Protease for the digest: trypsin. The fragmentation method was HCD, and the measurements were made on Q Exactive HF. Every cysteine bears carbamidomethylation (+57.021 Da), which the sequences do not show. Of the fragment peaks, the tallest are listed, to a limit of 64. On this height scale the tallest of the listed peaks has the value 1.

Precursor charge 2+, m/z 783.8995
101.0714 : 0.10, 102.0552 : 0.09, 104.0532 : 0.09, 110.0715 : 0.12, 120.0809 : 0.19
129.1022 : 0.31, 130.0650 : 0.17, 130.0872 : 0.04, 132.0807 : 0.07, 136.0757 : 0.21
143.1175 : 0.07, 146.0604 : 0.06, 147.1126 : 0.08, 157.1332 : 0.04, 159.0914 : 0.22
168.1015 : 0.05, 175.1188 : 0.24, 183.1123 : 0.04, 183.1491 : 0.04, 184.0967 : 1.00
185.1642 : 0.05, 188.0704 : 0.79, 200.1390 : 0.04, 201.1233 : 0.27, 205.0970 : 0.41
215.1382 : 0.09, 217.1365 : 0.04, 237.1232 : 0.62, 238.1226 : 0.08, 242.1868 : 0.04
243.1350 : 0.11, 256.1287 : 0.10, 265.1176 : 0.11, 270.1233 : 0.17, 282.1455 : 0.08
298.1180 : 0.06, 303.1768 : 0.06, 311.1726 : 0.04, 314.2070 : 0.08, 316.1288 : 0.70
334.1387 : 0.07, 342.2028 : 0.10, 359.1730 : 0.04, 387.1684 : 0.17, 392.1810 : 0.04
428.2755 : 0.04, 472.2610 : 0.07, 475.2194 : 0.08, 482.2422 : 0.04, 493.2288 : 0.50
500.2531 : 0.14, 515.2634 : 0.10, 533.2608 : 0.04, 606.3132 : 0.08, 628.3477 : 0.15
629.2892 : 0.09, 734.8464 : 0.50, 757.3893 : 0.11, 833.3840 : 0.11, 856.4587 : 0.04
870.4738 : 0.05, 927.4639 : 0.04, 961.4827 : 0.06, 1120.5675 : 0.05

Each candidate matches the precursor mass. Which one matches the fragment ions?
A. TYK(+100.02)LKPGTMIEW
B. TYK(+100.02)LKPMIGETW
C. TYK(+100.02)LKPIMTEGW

(A)

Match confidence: probable, 90%
Peak annotations: y1 205.10, y2 334.14, y7 833.38, y8 961.48, b2 265.12, b3 493.23, b4 606.31, b9 1120.57, y2-H2O 316.13, b3-H2O 475.22, b7-H2O 870.47, a2 237.12, internal PGT 256.13, internal PGTM 387.17, internal PGTMI 500.25, immonium E 102.06, immonium M 104.05, immonium Y 136.08, immonium W 159.09